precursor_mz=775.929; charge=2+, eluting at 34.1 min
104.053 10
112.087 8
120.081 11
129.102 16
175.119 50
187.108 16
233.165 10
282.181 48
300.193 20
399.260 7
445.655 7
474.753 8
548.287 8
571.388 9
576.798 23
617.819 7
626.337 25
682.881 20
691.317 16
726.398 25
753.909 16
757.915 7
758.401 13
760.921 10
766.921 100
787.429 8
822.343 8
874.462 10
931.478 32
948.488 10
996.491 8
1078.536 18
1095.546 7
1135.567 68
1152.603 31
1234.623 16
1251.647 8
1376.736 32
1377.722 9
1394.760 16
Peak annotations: y1 +R (175.119); y8 (948.488); y8++ (474.753); y9++ +F (548.287); y10 +G (1152.603); y10++ (576.798); y11 +V (1251.647); y11++ (626.337); y12++ +L (682.881); y13++ +S (726.398); b2 +VS (187.108); b3 +L (300.193); b4 +V (399.260); b13 (1376.736); y6-NH3 (787.429); y7-NH3 (874.462); y8-NH3 (931.478); y9-NH3 (1078.536); y10-NH3 (1135.567); y11-NH3 (1234.623); y11-NH3++ (617.819); b3-H2O (282.181); precursor-H2O++ (766.921); R-NH3 immonium (112.087); F immonium (120.081)
Candidate sequences:
#1 VSLVGFGSWSVTRR, 99%
Molecular formula: C70H111N21O19 | Backbone bonds with an ion: 7 of 13 | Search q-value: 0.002 | Protein: Histone family protein DNA-binding protein (Celly_3180, F0REI2) | Position in protein: 42-55 | Species: Cellulophaga lytica | Measured neutral mass: 1549.843 Da | Order taken from the database: G7-R13

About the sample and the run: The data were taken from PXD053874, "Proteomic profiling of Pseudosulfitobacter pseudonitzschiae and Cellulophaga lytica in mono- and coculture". Species in the dataset: Cellulophaga lytica and Pseudosulfitobacter pseudonitzschiae. Conditions of this sample: material: cells from agar colonies; medium: RMAR agar (1.2% agar). Digested with trypsin. Instrument and fragmentation method: Orbitrap Exploris 480, HCD.